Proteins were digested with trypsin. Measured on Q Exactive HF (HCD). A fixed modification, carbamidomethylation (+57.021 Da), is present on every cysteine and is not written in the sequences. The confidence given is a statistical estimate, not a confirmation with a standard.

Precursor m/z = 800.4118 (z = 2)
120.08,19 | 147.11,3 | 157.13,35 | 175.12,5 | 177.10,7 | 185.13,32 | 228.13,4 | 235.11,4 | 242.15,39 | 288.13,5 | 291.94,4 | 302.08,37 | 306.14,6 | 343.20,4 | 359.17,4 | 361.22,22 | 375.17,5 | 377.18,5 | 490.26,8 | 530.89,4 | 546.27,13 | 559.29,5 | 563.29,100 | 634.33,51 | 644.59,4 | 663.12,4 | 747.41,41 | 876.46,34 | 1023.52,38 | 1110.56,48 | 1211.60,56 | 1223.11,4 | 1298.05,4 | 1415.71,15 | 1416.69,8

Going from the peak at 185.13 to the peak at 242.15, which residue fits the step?
The residue mass of glycine (G) is 57.02, which matches the gap of 57.02.

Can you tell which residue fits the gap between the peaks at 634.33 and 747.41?
The interval measures 113.08 and matches leucine or isoleucine (L/I), residue mass 113.08.

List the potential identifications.
ALGFTSFELAPQYR (confidence 99%)

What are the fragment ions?
y1 175.12
y4 563.29
y5 634.33
y6 747.41
y7 876.46
y8 1023.52
y9 1110.56
y10 1211.60
y12 1415.71
b2 185.13
b3 242.15
b5 490.26
y4-NH3 546.27
b6-H2O 559.29
a2 157.13
SF internal 235.11
GFT-H2O internal 288.13
GFT internal 306.14
F immonium 120.08

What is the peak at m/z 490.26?
At m/z 490.26: b5, corresponding to the first 5 residues (ALGFT), charge 1+.

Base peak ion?
m/z: 563.29 | Ion: y4 | Description: the last 4 residues (PQYR), charge 1+

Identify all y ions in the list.
y1, y4, y5, y6, y7, y8, y9, y10 and y12.

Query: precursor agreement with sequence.
The m/z should be 800.4119 in theory, so the error is -0.2 ppm.